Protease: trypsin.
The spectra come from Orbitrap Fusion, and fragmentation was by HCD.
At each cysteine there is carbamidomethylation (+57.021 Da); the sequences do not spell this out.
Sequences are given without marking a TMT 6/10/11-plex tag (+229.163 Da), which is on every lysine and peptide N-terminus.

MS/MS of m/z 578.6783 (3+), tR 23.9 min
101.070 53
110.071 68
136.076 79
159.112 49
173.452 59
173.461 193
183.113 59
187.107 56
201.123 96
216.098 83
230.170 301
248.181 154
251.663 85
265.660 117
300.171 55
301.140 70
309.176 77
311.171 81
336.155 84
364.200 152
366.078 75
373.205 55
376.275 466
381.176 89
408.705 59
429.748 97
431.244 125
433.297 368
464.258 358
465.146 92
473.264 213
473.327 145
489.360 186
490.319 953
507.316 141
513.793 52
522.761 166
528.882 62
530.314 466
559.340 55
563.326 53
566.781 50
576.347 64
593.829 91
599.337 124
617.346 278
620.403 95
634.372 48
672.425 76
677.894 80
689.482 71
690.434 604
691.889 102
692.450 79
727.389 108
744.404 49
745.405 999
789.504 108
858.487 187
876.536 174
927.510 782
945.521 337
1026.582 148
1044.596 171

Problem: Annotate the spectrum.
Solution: 101.070 = immonium Q | 159.112 = internal SV-CO | 183.113 = internal IS-H2O | 187.107 = internal SV | 201.123 = internal IS | 216.098 = internal SQ | 230.170 = cleaved tag | 376.275 = y1 | 431.244 = b2 | 433.297 = y2 | 490.319 = y3 | 530.314 = b3 | 559.340 = y9++ | 599.337 = b4-H2O | 617.346 = b4 | 672.425 = y5-H2O | 690.434 = y5 | 727.389 = b5-H2O | 745.405 = b5 | 789.504 = y6 | 858.487 = b6 | 876.536 = y7 | 927.510 = b7-H2O | 945.521 = b7 | 1026.582 = b8-H2O | 1044.596 = b8

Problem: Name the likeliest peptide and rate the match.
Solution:
1. NSVSQISVLSGGK (99%)

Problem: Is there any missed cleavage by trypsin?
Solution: No site was missed.

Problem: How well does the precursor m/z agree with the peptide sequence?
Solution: Theoretical m/z = 578.6769, thus error = +2.4 ppm.

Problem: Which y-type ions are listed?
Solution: y1, y2, y3, y5, y6, y7 and y9.